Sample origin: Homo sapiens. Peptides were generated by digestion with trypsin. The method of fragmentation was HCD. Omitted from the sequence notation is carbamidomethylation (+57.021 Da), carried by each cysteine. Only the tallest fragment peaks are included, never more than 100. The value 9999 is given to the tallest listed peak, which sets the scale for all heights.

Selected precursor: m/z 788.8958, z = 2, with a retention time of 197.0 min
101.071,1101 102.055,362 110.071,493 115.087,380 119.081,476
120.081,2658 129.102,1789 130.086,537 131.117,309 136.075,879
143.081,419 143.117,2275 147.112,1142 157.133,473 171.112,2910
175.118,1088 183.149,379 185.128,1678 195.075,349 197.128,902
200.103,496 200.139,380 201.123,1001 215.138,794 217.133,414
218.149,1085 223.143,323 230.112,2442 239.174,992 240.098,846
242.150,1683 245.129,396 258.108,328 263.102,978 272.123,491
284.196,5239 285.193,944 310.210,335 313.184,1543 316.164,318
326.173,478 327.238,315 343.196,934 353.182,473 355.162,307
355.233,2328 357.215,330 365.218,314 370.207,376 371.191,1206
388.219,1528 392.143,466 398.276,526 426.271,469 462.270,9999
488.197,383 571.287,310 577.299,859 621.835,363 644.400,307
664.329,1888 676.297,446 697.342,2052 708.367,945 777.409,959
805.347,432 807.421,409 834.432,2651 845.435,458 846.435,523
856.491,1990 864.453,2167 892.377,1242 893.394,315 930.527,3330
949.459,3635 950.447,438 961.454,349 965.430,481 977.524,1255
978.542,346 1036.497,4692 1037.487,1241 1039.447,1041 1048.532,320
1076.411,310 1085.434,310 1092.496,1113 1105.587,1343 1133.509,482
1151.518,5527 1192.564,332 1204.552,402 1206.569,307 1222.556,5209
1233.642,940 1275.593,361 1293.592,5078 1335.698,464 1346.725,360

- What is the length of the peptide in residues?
  Residue count: 16.

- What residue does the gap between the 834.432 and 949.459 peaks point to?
  gap=115.027; residue=asparagine (N) with deamidation; residue mass=115.027

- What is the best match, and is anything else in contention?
  GLIAADSN(deam)GLSDPFAK 99%

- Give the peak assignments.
  m/z 115.087: internal-AA-CO
m/z 120.081: imm F
m/z 129.102: y(1)-H2O+
m/z 130.086: y(1)-NH3+
m/z 143.081: internal-AA
m/z 143.117: a(2)+
m/z 147.112: y(1)+
m/z 157.133: internal-IA-CO
m/z 171.112: b(2)+
m/z 185.128: internal-IA
m/z 200.139: y(2)-H2O+
m/z 201.123: y(2)-NH3+
m/z 217.133: internal-PF-CO
m/z 218.149: y(2)+
m/z 245.129: internal-PF
m/z 258.108: internal-AAD
m/z 284.196: b(3)+
m/z 316.164: internal-PFA
m/z 327.238: a(4)+
m/z 355.233: b(4)+
m/z 365.218: y(3)+
m/z 371.191: internal-IAAD
m/z 398.276: a(5)+
m/z 426.271: b(5)+
m/z 462.270: y(4)+
m/z 577.299: y(5)+
m/z 664.329: y(6)+
m/z 777.409: y(7)+
m/z 834.432: y(8)+
m/z 949.459: y(9)+
m/z 1036.497: y(10)+
m/z 1133.509: y(11)-H2O+
m/z 1151.518: y(11)+
m/z 1204.552: y(12)-H2O+
m/z 1222.556: y(12)+
m/z 1275.593: y(13)-H2O+
m/z 1293.592: y(13)+

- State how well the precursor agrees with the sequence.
  The error is -0.6 ppm, given a calculated m/z of 788.8963.